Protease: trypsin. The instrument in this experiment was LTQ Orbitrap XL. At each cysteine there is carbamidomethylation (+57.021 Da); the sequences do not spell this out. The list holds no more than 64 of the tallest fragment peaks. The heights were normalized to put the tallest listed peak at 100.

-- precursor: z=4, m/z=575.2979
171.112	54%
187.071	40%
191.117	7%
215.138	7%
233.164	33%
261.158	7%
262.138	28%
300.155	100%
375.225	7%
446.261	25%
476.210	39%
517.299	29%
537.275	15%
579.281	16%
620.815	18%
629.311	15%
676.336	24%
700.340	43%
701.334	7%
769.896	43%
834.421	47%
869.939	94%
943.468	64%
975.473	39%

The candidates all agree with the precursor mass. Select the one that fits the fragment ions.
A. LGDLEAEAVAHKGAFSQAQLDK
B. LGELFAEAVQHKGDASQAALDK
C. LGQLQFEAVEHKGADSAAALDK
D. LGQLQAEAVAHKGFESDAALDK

Selected: B, LGELFAEAVQHKGDASQAALDK. The number of matched b and y ions is 3 for A, 13 for B, 5 for C and 5 for D.

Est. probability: 99%
Explained peaks: 300.155 = b3 | 869.939 = y17^2 | 943.468 = y18^2 | 171.112 = b2 | 834.421 = y16^2 | 769.896 = y15^2 | 187.071 = internal-GE | 975.473 = y10 | 233.164 = internal-LF-CO | 517.299 = y5 | 262.138 = y2 | 446.261 = y4 | 676.336 = y13-NH3^2 | 620.815 = y12^2 | 629.311 = y18^3 | 375.225 = y3 | 261.158 = internal-LF